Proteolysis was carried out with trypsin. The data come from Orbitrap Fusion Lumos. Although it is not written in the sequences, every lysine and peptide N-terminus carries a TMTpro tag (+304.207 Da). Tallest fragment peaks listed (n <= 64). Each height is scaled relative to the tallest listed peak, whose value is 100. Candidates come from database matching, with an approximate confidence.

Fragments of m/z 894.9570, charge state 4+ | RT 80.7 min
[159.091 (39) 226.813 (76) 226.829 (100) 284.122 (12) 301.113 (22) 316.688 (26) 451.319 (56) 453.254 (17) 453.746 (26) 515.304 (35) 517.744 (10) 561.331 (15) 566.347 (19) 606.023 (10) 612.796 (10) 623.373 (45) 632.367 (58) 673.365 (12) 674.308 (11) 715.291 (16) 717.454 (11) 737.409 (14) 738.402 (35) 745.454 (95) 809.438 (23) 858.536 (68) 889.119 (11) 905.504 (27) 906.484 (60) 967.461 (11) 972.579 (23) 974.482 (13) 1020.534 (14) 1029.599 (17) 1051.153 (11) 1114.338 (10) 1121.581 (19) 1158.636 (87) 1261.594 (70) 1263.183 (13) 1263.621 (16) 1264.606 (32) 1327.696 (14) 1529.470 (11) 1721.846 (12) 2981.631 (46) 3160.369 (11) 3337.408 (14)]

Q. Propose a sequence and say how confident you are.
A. QQALINGEWLDANNGEAIDVTNPAN(deam)GDK (good, 95%)

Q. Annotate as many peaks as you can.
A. {"b4": 745.45, "b8": 1158.64, "b5": 858.54, "y6": 906.48, "b3": 632.37, "y1": 451.32, "y3": 623.37, "immonium W": 159.09, "y4": 738.40, "y6++": 453.75, "b6": 972.58, "y5": 809.44, "internal NGE": 301.11, "y2": 566.35, "y8": 1121.58, "b7": 1029.60, "b2": 561.33, "y7": 1020.53, "b9-NH3": 1327.70, "internal PAN(deam)": 284.12, "a4": 717.45}

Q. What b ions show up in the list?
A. b2, b3, b4, b5, b6, b7 and b8.